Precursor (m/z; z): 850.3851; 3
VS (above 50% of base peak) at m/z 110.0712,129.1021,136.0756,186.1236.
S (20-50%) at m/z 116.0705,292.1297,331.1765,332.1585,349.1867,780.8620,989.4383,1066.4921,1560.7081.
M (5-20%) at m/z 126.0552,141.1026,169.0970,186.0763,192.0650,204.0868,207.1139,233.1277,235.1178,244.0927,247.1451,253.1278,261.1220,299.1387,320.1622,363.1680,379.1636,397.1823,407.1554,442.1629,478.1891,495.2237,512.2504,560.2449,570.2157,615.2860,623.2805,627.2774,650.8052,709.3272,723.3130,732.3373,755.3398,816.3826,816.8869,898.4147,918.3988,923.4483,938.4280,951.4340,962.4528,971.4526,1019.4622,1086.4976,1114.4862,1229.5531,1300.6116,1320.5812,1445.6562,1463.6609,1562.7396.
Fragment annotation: 110.0712 (immonium H); 116.0705 (y1); 136.0756 (immonium Y); 169.0970 (b2-NH3); 186.1236 (b2); 233.1277 (PY-CO internal); 235.1178 (y2-H2O); 244.0927 (DGA internal); 253.1278 (y2); 261.1220 (PY internal); 292.1297 (GAY internal); 331.1765 (b3-H2O); 332.1585 (b3-NH3); 349.1867 (b3); 363.1680 (GAYA internal); 379.1636 (YGAS internal); 397.1823 (y4); 407.1554 (YDGA internal); 442.1629 (YYD internal); 495.2237 (b9^2+); 512.2504 (b4); 560.2449 (y5); 615.2860 (y11^2+); 623.2805 (PYAYGA internal); 627.2774 (b5); 650.8052 (y12^2+); 723.3130 (y6); 732.3373 (y13^2+); 755.3398 (b7); 780.8620 (y14^2+); 816.3826 (y15^2+); 816.8869 (y15^2+ 13C); 918.3988 (b8); 938.4280 (y8); 989.4383 (b9); 1019.4622 (y19^2+); 1066.4921 (y10); 1086.4976 (b10); 1229.5531 (y11); 1300.6116 (y12); 1320.5812 (b12); 1445.6562 (y13-H2O); 1463.6609 (y13); 1560.7081 (y14)
Assignment: GKYYDGAYAPYAYGASKYYGSHP
Posterior probability: 99%
PTMs: none
Explained intensity: 74%
Precursor neutral mass: 2548.133 Da
Residues the ladder does not order: G1-K2, G6-A7, G14-A15, S16-K17, G20-S21

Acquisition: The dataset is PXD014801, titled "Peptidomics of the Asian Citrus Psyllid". The sample under study is from Diaphorina citri. The workflow contained no protease digestion step. The data come from Orbitrap Fusion Lumos.